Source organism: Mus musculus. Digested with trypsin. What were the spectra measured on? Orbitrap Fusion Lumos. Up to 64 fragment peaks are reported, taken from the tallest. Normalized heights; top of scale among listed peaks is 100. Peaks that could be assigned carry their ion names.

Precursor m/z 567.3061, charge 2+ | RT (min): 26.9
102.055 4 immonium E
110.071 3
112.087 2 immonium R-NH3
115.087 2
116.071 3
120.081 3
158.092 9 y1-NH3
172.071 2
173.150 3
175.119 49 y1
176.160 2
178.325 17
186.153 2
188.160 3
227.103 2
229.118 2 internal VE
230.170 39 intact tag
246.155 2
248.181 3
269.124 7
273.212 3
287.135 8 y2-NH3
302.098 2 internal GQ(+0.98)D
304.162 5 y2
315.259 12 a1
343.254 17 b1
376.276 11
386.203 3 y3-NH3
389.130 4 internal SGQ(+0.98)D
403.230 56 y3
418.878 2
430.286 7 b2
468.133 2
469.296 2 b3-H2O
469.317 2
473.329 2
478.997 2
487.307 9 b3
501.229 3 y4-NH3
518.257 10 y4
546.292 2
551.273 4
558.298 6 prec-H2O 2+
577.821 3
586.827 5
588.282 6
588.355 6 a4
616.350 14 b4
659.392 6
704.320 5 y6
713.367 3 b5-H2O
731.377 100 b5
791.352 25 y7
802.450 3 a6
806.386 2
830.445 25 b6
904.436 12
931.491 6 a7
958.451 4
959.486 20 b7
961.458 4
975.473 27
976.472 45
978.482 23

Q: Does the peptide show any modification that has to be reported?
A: Yes. On the peptide: a TMT 6/10/11-plex tag on the N-terminus and deamidation on Q4.

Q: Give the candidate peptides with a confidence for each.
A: (+229.16)-LSGQ(+0.98)DVER
Confidence in the match: almost certain, 99%

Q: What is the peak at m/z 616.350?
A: That's b4 at m/z 616.350, in other words the first 4 residues (LSGQ), charge 1+.